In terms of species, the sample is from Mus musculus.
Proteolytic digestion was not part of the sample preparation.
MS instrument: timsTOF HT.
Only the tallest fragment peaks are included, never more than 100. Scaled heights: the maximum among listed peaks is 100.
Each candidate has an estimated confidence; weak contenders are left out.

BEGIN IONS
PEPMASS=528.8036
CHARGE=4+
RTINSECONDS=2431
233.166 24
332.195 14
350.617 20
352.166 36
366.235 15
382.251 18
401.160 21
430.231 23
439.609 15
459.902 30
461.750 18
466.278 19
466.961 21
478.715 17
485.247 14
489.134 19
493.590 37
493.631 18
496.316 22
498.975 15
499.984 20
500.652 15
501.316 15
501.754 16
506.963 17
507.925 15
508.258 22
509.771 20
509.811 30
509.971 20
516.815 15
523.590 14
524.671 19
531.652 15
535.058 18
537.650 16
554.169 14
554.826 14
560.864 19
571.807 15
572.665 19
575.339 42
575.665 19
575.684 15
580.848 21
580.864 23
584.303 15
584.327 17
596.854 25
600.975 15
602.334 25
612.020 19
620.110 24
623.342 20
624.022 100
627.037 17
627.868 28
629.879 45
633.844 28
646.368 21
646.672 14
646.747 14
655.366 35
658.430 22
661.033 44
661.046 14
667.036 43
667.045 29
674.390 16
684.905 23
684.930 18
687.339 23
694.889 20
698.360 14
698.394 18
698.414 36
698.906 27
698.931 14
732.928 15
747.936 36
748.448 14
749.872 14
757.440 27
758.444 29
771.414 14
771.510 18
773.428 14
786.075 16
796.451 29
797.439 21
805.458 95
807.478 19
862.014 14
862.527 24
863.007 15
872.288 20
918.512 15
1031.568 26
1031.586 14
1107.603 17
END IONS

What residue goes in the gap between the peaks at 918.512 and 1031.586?
For a gap of 113.074, the match is leucine or isoleucine (L/I), with residue mass 113.084.

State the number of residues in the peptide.
The peptide has 17 residues.

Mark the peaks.
918.512 [y7]; 1031.586 [y8 +L]; 629.879 [y10++ +VK]; 698.414 [y11++ +H]; 747.936 [y12++ +V]; 805.458 [y13++ +D]; 624.022 [y15+++ +FI]; 667.036 [y16+++ +E]; 646.368 [b11++]; 862.014 [b14++ +RFK]; 796.451 [y13-H2O++]

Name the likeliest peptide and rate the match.
LEFIDVHVKLPRFKIEE
Estimated confidence: 0.99

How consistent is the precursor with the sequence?
m/z (calc) = 528.8018; error = +3.5 ppm.

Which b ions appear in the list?
b11 and b14.

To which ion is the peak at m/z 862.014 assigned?
The ion b14++ accounts for m/z 862.014: the first 14 residues (LEFIDVHVKLPRFK), charge 2+.

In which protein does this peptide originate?
Leukocyte elastase inhibitor A (Serpinb1a, Q9D154), residues 264 to 280.